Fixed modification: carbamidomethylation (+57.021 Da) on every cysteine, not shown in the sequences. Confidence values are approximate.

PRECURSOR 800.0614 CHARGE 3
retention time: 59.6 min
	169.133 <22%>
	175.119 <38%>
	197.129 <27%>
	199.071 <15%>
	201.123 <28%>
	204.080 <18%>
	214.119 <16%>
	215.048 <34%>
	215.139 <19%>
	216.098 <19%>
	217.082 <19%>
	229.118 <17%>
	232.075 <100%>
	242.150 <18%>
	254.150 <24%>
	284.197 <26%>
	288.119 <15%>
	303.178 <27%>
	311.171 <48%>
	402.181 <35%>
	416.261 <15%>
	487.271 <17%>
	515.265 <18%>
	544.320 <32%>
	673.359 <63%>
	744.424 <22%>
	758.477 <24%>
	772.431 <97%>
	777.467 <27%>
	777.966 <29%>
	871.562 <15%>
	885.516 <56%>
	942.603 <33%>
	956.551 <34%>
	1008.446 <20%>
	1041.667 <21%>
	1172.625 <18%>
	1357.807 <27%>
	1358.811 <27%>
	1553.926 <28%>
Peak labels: 772.431 -> y6 | 673.359 -> y5 | 885.516 -> y7 | 175.119 -> y1 | 956.551 -> y8 | 544.320 -> y4 | 201.123 -> b2 | 303.178 -> y2 | 284.197 -> internal-AIV | 1008.446 -> b9 | 1172.625 -> y10 | 288.119 -> internal-ASE | 416.261 -> y3
Proposed sequence: ISGNNYVMEFASEAIVEQIQR
Assignment confidence: firm
Modified residues: none | Precursor mass error: -0.5 ppm | Matched intensity: 40% | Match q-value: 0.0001 | Neutral mass: 2397.162 Da
Looks chimeric with: ACIGIITNPVNTTVAIAAEVLKK, charge 3, m/z 799.46; its peaks: 232.075 -> b2 | 402.181 -> b4 | 515.265 -> b5 | 758.477 -> y7 | 871.562 -> y8 | 942.603 -> y9 | 1041.667 -> y10 | 1357.807 -> y13 | 1553.926 -> y15

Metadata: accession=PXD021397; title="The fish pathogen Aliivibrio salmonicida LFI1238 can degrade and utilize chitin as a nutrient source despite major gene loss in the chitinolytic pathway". In terms of species, the sample is from Aliivibrio salmonicida LFI1238. Experimental condition: strain: LFI1238; medium: minimal medium with 1% beta-chitin as sole carbon source; time: mid-exponential phase. For digestion, trypsin was used. MS2 spectra: HCD, acquired on Q Exactive.